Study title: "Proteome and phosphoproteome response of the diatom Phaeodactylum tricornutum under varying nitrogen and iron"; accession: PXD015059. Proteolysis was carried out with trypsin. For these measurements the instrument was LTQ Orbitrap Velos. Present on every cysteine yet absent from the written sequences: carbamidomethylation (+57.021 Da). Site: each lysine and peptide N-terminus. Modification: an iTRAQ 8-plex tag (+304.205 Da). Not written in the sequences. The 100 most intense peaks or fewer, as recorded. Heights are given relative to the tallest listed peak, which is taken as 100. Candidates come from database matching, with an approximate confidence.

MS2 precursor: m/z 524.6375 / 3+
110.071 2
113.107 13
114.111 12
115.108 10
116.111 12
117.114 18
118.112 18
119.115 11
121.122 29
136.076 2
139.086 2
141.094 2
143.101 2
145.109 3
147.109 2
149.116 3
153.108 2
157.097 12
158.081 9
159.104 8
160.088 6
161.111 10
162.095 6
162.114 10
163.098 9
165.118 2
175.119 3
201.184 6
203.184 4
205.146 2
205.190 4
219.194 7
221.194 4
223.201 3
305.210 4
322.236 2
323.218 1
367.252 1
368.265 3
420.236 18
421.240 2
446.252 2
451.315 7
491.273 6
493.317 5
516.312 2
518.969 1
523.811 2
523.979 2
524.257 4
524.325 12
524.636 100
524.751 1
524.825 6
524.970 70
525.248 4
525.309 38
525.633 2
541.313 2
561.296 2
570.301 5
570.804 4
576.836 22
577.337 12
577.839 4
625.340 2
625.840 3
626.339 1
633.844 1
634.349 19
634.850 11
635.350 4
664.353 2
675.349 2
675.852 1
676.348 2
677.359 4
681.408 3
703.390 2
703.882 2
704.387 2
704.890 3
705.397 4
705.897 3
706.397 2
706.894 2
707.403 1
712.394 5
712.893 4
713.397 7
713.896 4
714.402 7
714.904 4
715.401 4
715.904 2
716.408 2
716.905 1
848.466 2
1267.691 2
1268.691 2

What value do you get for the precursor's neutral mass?
It is 1570.891 Da, since (m/z − 1.00728) × 3 gives that value.

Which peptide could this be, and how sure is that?
DAPFRTEK [99%]

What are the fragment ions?
m/z 451.315: y1 +K
m/z 681.408: y3 +TE
m/z 541.313: y6 2+ +PFR
m/z 576.836: y7 2+ +A
m/z 420.236: b1 +D
m/z 491.273: b2 +A
m/z 446.252: b5 2+ +PFR
m/z 561.296: b7 2+ +TE
m/z 518.969: precursor-NH3 3+
m/z 524.636: precursor 3+
m/z 305.210: intact tag
m/z 113.107: reporter
m/z 114.111: reporter
m/z 115.108: reporter
m/z 116.111: reporter
m/z 117.114: reporter
m/z 118.112: reporter
m/z 119.115: reporter
m/z 121.122: reporter
m/z 421.240: b1 iso1
m/z 524.970: precursor 3+ iso1
m/z 525.309: precursor 3+ iso2
m/z 577.337: y7 2+ iso1
m/z 577.839: y7 2+ iso2

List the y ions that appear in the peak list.
y1, y3, y6 and y7.